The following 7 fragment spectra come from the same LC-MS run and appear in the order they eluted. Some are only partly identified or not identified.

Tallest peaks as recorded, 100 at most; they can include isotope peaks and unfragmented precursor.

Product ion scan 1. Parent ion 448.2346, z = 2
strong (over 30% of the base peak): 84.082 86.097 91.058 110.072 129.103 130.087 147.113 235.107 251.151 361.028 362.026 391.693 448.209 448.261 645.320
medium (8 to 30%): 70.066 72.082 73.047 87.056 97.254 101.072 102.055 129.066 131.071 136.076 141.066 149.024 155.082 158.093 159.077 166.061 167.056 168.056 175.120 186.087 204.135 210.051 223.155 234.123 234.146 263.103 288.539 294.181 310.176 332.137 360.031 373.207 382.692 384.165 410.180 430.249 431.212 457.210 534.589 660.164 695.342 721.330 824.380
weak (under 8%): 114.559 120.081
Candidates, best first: unknown

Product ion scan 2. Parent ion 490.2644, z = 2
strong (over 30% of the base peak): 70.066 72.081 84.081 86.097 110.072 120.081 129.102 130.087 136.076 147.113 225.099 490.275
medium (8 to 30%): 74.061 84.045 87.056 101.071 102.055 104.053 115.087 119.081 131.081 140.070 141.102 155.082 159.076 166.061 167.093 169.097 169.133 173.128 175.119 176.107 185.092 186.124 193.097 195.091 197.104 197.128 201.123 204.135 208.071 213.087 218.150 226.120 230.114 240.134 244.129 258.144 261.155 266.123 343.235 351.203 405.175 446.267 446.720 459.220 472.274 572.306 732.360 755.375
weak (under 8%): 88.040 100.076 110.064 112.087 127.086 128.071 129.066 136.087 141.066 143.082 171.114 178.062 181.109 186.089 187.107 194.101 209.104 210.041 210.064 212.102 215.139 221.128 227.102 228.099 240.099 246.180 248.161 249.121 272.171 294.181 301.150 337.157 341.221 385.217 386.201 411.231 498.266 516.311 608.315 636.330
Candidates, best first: unassigned

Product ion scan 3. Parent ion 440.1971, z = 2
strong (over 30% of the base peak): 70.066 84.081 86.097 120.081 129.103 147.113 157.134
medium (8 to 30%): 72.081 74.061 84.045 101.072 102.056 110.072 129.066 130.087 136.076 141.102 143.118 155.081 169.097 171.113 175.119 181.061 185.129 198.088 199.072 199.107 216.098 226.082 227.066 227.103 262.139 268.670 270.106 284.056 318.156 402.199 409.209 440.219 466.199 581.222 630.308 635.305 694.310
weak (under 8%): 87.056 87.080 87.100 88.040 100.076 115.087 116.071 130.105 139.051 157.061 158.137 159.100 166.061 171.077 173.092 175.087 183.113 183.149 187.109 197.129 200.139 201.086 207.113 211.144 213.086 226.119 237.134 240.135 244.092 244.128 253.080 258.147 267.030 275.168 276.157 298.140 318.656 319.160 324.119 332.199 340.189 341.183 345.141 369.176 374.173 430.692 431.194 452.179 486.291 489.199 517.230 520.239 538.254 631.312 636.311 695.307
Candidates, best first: no confident match

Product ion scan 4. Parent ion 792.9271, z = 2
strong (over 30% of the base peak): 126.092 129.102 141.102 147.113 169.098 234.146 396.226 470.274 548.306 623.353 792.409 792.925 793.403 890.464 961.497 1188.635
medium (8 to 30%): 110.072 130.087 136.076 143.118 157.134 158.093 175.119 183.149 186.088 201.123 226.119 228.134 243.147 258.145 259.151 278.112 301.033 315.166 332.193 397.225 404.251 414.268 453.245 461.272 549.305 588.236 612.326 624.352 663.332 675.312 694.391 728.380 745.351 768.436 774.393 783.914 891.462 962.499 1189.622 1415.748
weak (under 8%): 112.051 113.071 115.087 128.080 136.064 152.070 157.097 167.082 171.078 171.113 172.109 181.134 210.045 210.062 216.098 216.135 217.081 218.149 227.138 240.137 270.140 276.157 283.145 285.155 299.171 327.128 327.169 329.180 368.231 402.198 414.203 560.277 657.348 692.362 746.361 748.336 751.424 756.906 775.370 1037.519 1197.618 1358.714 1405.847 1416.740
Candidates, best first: unassigned

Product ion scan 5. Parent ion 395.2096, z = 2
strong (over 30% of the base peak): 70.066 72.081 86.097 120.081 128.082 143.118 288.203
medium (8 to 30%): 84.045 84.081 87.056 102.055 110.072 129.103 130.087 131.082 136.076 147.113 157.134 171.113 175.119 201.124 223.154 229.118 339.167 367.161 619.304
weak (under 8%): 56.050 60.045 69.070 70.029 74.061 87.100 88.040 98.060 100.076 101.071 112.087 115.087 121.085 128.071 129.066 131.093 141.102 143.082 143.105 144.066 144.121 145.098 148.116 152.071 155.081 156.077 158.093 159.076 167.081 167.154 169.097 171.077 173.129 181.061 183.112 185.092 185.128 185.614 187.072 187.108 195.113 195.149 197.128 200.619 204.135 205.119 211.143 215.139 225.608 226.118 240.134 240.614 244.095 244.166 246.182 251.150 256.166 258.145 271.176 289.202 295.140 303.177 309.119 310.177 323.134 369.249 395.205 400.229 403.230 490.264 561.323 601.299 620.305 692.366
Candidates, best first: {"GLESDLR": "more likely than not, 70%", "none of these": "less likely, 30%"}
Assigned peaks:
60.045: immonium S
84.045: immonium E-18
86.097: immonium L/I
87.100: immonium L/I 13C
88.040: immonium D
102.055: immonium E
112.087: immonium R-17
143.118: a2
144.121: a2 13C
158.093: y1-17
171.113: b2
175.119: y1
271.176: y2-17
288.203: y2
403.230: y3
490.264: y4
601.299: y5-18
619.304: y5
620.305: y5 13C

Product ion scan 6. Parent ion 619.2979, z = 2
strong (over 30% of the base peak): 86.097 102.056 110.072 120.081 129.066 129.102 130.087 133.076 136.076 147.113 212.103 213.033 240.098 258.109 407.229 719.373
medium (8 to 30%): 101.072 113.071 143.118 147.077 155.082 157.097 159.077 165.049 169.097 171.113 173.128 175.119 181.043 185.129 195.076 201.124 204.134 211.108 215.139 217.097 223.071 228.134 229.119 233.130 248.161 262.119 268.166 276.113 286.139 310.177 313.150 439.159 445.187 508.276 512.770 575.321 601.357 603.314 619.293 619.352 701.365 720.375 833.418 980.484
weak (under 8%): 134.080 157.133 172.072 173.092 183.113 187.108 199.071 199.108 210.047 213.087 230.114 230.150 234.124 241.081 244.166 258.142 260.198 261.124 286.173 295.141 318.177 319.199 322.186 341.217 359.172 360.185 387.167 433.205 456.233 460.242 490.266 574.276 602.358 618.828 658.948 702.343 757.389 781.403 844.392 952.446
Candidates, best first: {"EQFNPNTPYK": "almost certain, 98%"}
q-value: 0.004; Order not shown by the fragments: E1-Q2, P5-N6
Assigned peaks:
101.072: immonium Q
102.056: a1
120.081: immonium F
129.102: y1-18
130.087: y1-17
136.076: immonium Y
147.113: y1
230.114: a2
240.098: b2-18
241.081: b2-17
258.109: b2
295.141: internal PNT-18
310.177: y2
313.150: internal PNT
359.172: internal FNP
387.167: b3-18
407.229: y3
490.266: y4-18
508.276: y4
619.293: parent^2
701.365: y6-18
702.343: y6-17
719.373: y6
720.375: y6 13C
833.418: y7
980.484: y8

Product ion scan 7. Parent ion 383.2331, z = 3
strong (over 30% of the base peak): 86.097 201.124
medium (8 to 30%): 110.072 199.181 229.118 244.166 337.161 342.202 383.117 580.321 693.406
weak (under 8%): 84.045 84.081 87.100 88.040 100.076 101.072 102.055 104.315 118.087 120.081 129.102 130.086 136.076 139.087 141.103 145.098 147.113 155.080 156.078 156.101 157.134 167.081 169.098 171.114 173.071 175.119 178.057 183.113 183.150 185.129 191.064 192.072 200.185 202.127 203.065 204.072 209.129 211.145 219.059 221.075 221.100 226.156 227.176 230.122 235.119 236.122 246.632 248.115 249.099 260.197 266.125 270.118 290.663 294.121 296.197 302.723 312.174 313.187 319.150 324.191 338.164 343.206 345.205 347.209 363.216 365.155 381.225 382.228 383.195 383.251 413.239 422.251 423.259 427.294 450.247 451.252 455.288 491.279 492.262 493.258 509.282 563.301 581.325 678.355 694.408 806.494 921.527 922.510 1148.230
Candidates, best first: {"VEILRFDKK": "less likely, 35%", "none of these": "more likely than not, 65%"}
Assigned peaks:
84.045: immonium E-18
84.081: immonium K-17
86.097: immonium L/I
87.100: immonium L/I 13C
88.040: immonium D
102.055: immonium E
120.081: immonium F
129.102: y1-18
130.086: y1-17
147.113: y1
199.181: internal IL-28
200.185: internal IL-28 13C
201.124: a2
202.127: a2 13C
227.176: internal IL
229.118: b2
230.122: b2 13C
324.191: b3-18
342.202: b3
343.206: b3 13C
347.209: y5^2
427.294: a4
455.288: b4
693.406: y5
694.408: y5 13C
806.494: y6

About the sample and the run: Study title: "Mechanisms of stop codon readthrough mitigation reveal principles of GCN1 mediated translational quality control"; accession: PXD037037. The study's record names Caenorhabditis elegans and Homo sapiens. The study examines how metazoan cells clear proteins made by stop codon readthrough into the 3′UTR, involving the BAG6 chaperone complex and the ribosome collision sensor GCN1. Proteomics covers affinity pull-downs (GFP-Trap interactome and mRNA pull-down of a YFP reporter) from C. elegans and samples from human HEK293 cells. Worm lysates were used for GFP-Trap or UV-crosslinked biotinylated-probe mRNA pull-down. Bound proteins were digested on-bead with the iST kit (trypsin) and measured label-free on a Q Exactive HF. The protease used was trypsin. Mass spectrometer: Q Exactive HF. Fragmentation method: HCD.